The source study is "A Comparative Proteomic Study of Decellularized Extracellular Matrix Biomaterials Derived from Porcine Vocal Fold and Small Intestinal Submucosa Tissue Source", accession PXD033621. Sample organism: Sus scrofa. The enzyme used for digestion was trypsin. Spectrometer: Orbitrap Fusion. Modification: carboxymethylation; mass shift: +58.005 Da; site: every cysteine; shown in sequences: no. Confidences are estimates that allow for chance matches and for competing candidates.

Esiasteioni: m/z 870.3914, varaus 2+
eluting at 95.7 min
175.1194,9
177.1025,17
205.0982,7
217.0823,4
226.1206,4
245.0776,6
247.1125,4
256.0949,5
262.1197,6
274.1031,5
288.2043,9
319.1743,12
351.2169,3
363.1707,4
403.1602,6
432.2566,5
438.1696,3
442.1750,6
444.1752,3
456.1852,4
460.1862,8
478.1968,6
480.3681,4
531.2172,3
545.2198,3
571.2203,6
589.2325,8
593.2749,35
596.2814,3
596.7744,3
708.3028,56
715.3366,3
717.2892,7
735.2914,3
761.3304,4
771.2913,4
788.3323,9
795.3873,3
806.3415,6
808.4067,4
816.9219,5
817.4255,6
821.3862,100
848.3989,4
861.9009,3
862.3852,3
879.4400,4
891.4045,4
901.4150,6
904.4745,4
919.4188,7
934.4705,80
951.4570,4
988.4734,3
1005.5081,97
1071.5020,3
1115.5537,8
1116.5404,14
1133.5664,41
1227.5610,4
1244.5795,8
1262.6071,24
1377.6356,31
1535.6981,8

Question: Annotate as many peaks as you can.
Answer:
175.12	y1 +R
319.17	y3 +GS
432.26	y4 +L
593.27	y5 +C
708.30	y6 +D
821.39	y7 +I
934.47	y8 +I
1005.51	y9 +A
1133.57	y10 +Q
1262.61	y11 +E
1377.64	y12 +D
1535.70	y14 +GT
205.10	b2 +GF
262.12	b3 +G
363.17	b4 +T
478.20	b5 +D
735.29	b7 +EQ
806.34	b8 +A
919.42	b9 +I
988.47	y9-NH3
1115.55	y10-H2O
1116.54	y10-NH3
460.19	b5-H2O
589.23	b6-H2O
717.29	b7-H2O
788.33	b8-H2O
901.42	b9-H2O
177.10	a2
217.08	internal TD
245.08	internal DE
256.09	internal GTD-H2O
274.10	internal GTD
444.18	internal DEQA

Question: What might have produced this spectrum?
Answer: GFGTDEQAIIDCLGSR (confidence 90%)